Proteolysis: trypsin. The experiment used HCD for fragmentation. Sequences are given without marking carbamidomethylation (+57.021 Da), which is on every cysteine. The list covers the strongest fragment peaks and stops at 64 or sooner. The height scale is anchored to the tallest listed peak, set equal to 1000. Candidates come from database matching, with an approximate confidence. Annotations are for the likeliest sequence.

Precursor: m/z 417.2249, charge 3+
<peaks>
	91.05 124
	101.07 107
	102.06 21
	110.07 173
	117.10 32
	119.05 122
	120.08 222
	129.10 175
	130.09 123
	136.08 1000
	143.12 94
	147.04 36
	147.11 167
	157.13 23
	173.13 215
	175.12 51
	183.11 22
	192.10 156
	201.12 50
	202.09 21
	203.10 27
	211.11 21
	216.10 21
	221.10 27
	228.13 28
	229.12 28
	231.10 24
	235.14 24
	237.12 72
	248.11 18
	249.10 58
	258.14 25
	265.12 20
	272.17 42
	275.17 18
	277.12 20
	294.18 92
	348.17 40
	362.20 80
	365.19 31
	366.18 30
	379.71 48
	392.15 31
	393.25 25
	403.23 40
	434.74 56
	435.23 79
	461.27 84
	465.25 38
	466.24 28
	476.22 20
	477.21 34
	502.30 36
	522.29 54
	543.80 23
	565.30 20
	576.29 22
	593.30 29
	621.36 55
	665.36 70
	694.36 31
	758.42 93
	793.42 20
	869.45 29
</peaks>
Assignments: {"y1": 147.11, "y2": 294.18, "y3": 393.25, "y4": 522.29, "y5": 621.36, "y6": 758.42, "y6++": 379.71, "y9++": 543.80, "b2": 265.12, "y1-H2O": 129.10, "y1-NH3": 130.09, "y7-NH3": 869.45, "y7-H2O++": 434.74, "y7-NH3++": 435.23, "a2": 237.12, "internal TV-CO": 173.13, "internal TV-H2O": 183.11, "internal TV": 201.12, "internal VE-H2O": 211.11, "internal VQ": 228.13, "internal VE": 229.12, "internal HVE-H2O": 348.17, "internal VQH": 365.19, "internal HVE": 366.18, "internal HVEV": 465.25, "internal TVQH": 466.24, "imm Q": 101.07, "imm E": 102.06, "imm H": 110.07, "imm F": 120.08, "imm Y": 136.08}
Possible identities:
* YTVQHVEVFK (prob. 99%)
Modifications: none | Calculated monoisotopic mass: 1248.6503 Da | Cleavages seen: 8 of 9 | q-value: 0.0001 | Residues whose order the peaks leave open: V3-Q4